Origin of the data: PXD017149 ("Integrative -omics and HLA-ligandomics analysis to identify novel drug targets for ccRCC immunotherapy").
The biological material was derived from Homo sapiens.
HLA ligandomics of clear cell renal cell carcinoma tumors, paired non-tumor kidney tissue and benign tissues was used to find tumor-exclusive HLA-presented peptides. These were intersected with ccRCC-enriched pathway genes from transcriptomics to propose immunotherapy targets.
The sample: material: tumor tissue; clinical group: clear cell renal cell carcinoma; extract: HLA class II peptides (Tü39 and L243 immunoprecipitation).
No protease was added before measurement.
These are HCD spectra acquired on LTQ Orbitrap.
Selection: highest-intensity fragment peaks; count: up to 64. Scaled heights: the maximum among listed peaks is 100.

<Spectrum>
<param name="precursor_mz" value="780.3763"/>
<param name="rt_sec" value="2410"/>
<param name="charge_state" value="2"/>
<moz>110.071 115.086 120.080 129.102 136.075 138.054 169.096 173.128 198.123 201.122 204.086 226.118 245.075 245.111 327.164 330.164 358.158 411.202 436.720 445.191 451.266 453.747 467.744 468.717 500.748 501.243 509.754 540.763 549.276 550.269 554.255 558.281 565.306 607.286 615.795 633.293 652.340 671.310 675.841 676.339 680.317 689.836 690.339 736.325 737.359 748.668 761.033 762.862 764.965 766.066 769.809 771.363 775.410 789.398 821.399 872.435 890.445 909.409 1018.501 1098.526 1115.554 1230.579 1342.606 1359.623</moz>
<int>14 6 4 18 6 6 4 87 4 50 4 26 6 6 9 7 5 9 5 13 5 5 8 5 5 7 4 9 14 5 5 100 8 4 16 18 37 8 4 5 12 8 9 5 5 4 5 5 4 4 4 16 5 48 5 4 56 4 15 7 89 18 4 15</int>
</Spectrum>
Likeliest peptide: SLEDPQTHSNRIY
Posterior probability: 99%
PTMs: none
Theoretical neutral mass: 1558.7376 Da
Bonds covered: 11 of 12
Taxon: Homo sapiens
Precursor neutral mass: 1558.738 Da
Ion assignments:
| m/z | ion |
|---|---|
| 451.266 | y(3)+ |
| 565.306 | y(4)+ |
| 652.340 | y(5)+ |
| 789.398 | y(6)+ |
| 890.445 | y(7)+ |
| 1018.501 | y(8)+ |
| 509.754 | y(8)++ |
| 1115.554 | y(9)+ |
| 558.281 | y(9)++ |
| 1230.579 | y(10)+ |
| 615.795 | y(10)++ |
| 1359.623 | y(11)+ |
| 680.317 | y(11)++ |
| 201.122 | b(2)+ |
| 330.164 | b(3)+ |
| 445.191 | b(4)+ |
| 633.293 | b(11)++ |
| 689.836 | b(12)++ |
| 872.435 | y(7)-H2O+ |
| 436.720 | y(7)-H2O++ |
| 500.748 | y(8)-H2O++ |
| 501.243 | y(8)-NH3++ |
| 1098.526 | y(9)-NH3+ |
| 549.276 | y(9)-H2O++ |
| 607.286 | y(10)-NH3++ |
| 1342.606 | y(11)-NH3+ |
| 671.310 | y(11)-H2O++ |
| 173.128 | a(2)+ |
| 198.123 | int. PQ-CO |
| 226.118 | int. PQ |
| 245.075 | int. ED |
| 327.164 | int. PQT |
| 358.158 | int. LED |
| 110.071 | immonium H |
| 136.075 | immonium Y |
| 690.339 | b(12)++ M+1 |